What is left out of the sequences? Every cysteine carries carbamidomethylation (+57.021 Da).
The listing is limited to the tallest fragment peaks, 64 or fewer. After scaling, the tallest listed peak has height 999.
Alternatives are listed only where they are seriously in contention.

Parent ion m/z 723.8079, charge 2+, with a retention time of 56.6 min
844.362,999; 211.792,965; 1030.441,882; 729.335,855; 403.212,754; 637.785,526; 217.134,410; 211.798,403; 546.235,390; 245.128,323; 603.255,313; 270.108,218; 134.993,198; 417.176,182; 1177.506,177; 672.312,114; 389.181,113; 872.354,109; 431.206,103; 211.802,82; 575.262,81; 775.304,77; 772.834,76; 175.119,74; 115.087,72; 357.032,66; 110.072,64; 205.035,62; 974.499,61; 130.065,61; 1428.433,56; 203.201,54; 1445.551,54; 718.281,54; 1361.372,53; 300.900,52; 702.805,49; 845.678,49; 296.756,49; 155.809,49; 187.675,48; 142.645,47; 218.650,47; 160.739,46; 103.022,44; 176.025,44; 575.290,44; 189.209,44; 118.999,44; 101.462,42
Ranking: {"GDPFWDGPGDPMR": "very strong"}
Error: -1.5 ppm
Explained intensity: 69%
Bond coverage: 9 of 12
From protein: Serine/threonine-protein phosphatase 1 regulatory subunit 10 (PPP1R10, Q96QC0)
Species: Homo sapiens
Precursor neutral mass: 1445.601 Da
Order not shown by the fragments: G1-D2, G9-D10, P11-M12
Annotated peaks: 175.119 = y1+ | 217.134 = int. PF-CO | 245.128 = int. PF | 270.108 = b3+ | 389.181 = a4+ | 403.212 = y3+ | 417.176 = b4+ | 431.206 = int. PFW | 546.235 = int. DPFW | 575.262 = y5+ | 603.255 = b5+ | 637.785 = y11++ | 672.312 = y6+ | 718.281 = b6+ | 729.335 = y7+ | 775.304 = b7+ | 844.362 = y8+ | 872.354 = b8+ | 1030.441 = y9+ | 1177.506 = y10+

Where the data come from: Source organism: Homo sapiens. The data were collected using HCD fragmentation.